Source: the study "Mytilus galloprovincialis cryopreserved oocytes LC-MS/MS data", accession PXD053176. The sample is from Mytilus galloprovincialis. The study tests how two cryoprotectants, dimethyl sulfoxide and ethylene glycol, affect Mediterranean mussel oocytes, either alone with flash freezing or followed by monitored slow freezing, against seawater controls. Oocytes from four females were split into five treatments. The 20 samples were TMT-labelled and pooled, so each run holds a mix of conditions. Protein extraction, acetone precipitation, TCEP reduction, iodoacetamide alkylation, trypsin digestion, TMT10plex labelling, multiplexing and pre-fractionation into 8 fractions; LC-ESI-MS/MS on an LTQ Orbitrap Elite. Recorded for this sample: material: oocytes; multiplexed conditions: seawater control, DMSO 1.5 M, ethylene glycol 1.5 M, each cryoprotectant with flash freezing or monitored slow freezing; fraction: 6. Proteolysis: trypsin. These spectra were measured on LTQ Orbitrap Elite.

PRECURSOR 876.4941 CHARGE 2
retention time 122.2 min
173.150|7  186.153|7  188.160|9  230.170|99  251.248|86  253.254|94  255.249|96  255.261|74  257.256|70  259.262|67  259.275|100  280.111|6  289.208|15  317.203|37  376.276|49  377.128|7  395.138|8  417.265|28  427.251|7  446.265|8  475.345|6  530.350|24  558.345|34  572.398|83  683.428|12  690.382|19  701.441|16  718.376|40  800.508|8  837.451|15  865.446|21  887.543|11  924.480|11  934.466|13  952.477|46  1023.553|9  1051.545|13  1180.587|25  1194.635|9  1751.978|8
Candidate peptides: {"[TMT6plex]-SQIC[Carbamidomethyl]FSVEPVK[TMT6plex]": 0.99}
Mods: a TMT 6/10/11-plex tag on the N-terminus, carbamidomethylation on C4 and a TMT 6/10/11-plex tag on K11
Elemental formula: C73[13C]8H132N16[15N]2O22S
Monoisotopic mass: 1750.9693 Da
Error: +2.5 ppm
Cleavages seen: 9 of 10
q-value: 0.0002
Taxon: Mytilus galloprovincialis
Measured neutral mass: 1750.974 Da
Fragment matches:
  376.276 y(1)
  475.345 y(2)
  572.398 y(3)
  701.441 y(4)
  800.508 y(5)
  887.543 y(6)
  1194.635 y(8)
  317.203 b(1)
  558.345 b(3)
  718.376 b(4)
  865.446 b(5)
  952.477 b(6)
  1051.545 b(7)
  1180.587 b(8)
  683.428 y(4)-H2O
  427.251 b(2)-H2O
  934.466 b(6)-H2O
  289.208 a(1)
  417.265 a(2)
  530.350 a(3)
  690.382 a(4)
  837.451 a(5)
  924.480 a(6)
  1023.553 a(7)
  1751.978 p
  377.128 int(C[Carbamidomethyl]FS-H2O)
  395.138 int(C[Carbamidomethyl]FS)
  230.170 tag ion